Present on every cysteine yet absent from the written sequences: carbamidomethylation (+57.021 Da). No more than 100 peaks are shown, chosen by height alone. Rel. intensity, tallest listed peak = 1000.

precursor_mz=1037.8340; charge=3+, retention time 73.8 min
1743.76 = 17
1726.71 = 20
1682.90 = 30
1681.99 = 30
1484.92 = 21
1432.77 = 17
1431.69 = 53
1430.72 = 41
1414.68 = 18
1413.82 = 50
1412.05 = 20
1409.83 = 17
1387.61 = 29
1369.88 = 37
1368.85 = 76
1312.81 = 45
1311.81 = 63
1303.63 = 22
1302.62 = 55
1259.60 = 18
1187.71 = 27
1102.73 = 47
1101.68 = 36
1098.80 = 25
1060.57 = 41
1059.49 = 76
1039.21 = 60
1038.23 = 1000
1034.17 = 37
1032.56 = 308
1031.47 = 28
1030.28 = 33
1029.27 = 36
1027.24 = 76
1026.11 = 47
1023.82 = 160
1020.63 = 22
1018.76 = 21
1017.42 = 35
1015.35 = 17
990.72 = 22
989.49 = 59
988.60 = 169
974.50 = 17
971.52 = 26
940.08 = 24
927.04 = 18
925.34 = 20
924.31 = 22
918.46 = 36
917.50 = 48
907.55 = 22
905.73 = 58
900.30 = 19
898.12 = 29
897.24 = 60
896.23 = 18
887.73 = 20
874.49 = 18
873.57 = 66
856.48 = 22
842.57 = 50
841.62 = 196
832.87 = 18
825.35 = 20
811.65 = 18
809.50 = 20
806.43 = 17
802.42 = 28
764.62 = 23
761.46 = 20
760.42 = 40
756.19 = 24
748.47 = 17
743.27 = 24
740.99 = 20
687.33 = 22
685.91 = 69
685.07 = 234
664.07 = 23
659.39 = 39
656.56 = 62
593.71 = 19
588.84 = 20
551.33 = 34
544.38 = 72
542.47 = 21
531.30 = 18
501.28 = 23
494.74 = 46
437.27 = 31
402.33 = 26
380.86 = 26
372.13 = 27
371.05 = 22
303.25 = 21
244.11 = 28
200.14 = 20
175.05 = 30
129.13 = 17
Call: (carb)-ATERDDADAAQDQPTDGPLLDLTDAAVKR - low
Peak identities: [(175.05, "y1"), (303.25, "y2"), (402.33, "y3"), (544.38, "y5"), (659.39, "y6"), (760.42, "y7"), (380.86, "y7++"), (873.57, "y8"), (437.27, "y8++"), (988.60, "y9"), (1101.68, "y10"), (551.33, "y10++"), (1311.81, "y12"), (656.56, "y12++"), (1368.85, "y13"), (1681.99, "y16"), (841.62, "y16++"), (905.73, "y17++"), (1027.24, "y19++"), (501.28, "b4"), (802.42, "b7"), (917.50, "b8"), (1059.49, "b10"), (1302.62, "b12"), (1430.72, "b13"), (764.62, "b14++"), (1743.76, "b16"), (856.48, "y8-NH3"), (971.52, "y9-NH3"), (900.30, "b8-NH3"), (1726.71, "b16-NH3"), (685.07, "y13++ or y19+++"), (761.46, "y7 13C"), (874.49, "y8 13C"), (989.49, "y9 13C"), (1060.57, "b10 13C"), (1303.63, "b12 13C"), (1312.81, "y12 13C"), (1369.88, "y13 13C"), (1682.90, "y16 13C")]

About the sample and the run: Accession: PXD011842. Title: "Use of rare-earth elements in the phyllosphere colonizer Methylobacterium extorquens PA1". The sample was sourced from Methylorubrum extorquens PA1. Conditions of this sample: strain: PA1; material: bacterial cells. Proteins were subjected to digestion with trypsin. Spectra were acquired by HCD fragmentation; the instrument was Orbitrap Fusion. Fragment tolerance: 0.5 m/z.